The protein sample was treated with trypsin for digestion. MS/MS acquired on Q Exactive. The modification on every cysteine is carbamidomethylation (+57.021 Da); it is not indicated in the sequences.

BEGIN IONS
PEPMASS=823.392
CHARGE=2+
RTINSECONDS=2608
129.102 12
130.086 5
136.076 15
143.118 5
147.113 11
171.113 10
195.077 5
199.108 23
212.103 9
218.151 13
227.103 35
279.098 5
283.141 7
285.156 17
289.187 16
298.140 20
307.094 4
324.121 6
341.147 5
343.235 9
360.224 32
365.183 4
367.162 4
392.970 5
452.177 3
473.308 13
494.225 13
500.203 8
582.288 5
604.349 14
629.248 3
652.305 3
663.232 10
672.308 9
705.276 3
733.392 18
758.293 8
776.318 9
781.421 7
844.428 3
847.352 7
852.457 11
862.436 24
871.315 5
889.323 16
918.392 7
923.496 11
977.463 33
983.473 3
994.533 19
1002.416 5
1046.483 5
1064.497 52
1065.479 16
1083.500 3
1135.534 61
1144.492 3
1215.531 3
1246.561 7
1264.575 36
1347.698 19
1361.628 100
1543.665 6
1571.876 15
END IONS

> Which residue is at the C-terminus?
Lysine, K.

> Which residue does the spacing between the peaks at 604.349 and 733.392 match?
The observed gap, 129.043, agrees with the residue mass of glutamate (E), 129.043.

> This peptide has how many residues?
Its length is 16 residues.

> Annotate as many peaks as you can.
129.102 is y(1)-H2O, 130.086 is y(1)-NH3, 143.118 is a(2), 147.113 is y(1), 171.113 is b(2), 199.108 is int(PE-CO), 212.103 is int(NP), 218.151 is y(2), 227.103 is int(PE), 285.156 is b(3), 289.187 is y(3), 298.140 is int(PEA), 341.147 is int(NPE), 360.224 is y(4), 365.183 is b(4)-NH3, 473.308 is y(5), 494.225 is b(5)-NH3, 500.203 is int(PEASD), 582.288 is b(6), 604.349 is y(6), 672.308 is y(13)-H2O^2, 733.392 is y(7), 844.428 is y(8)-H2O, 862.436 is y(8), 977.463 is y(9), 1046.483 is y(10)-H2O, 1064.497 is y(10), 1135.534 is y(11), 1246.561 is y(12)-H2O, 1264.575 is y(12), 1361.628 is y(13)

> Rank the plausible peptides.
LGNPEASDEEMIAAAK
Confidence in the match: 99%
Probable second peptide in the scan: GLYSNEAGIGSAPNAAAAADVSHPVK, charge 3, m/z 823.08; its peaks: 343.235 is y(3), 781.421 is y(7), 852.457 is y(8), 923.496 is y(9), 994.533 is y(10), 1347.698 is y(14)